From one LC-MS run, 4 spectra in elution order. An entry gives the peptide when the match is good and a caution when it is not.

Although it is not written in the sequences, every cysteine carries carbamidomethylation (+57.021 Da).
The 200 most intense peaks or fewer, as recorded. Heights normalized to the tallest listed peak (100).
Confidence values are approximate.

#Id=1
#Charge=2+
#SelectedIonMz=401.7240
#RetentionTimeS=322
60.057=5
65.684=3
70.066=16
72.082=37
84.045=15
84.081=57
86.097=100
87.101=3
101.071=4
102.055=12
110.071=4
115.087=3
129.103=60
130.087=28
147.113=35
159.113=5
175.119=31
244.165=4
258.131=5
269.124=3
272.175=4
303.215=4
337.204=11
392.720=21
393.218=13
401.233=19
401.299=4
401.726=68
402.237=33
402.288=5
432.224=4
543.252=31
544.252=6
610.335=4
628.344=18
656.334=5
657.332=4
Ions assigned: none made
Best match: none found

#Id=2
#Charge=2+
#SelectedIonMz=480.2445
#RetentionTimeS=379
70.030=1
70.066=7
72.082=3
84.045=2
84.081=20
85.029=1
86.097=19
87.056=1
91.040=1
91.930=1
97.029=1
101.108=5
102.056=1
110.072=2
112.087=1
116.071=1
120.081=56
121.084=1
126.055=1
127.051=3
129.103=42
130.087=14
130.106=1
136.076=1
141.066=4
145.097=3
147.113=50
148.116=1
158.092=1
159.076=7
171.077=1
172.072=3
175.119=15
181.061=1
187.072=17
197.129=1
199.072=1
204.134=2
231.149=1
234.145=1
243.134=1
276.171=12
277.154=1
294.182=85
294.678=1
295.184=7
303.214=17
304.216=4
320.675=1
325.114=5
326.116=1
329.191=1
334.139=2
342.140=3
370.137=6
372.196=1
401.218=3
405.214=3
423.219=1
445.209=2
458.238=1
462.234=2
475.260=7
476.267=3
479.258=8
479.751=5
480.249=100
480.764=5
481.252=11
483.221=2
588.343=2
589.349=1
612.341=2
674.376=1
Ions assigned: none made
Best match: no confident match

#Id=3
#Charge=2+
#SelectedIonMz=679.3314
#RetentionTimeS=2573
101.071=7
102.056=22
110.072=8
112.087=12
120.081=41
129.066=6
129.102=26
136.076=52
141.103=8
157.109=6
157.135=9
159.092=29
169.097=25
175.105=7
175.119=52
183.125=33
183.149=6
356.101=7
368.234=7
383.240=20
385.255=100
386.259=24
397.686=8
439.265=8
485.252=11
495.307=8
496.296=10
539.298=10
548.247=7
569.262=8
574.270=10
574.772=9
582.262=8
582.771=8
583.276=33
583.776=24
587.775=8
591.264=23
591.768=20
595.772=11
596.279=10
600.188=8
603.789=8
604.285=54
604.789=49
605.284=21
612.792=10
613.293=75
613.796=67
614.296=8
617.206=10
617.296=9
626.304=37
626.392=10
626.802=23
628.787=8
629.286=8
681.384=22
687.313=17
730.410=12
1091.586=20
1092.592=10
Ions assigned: none made
Best match: no peptide assigned

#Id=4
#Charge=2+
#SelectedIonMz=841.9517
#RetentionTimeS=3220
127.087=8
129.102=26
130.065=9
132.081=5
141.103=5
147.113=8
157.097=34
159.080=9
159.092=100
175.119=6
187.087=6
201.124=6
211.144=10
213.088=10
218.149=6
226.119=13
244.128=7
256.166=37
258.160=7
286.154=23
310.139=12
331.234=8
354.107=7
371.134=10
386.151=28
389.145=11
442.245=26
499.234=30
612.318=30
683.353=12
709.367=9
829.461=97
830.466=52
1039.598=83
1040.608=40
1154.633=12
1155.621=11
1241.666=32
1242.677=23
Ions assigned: none made
Best match: unassigned

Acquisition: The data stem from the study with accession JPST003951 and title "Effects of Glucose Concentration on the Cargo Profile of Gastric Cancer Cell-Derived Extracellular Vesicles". Taxon: Mus musculus. Recorded for this sample: strain: GAN-KP gastric cancer cells; material: extracellular vesicles from conditioned medium. The protein sample was treated with trypsin for digestion. Measured on Q Exactive.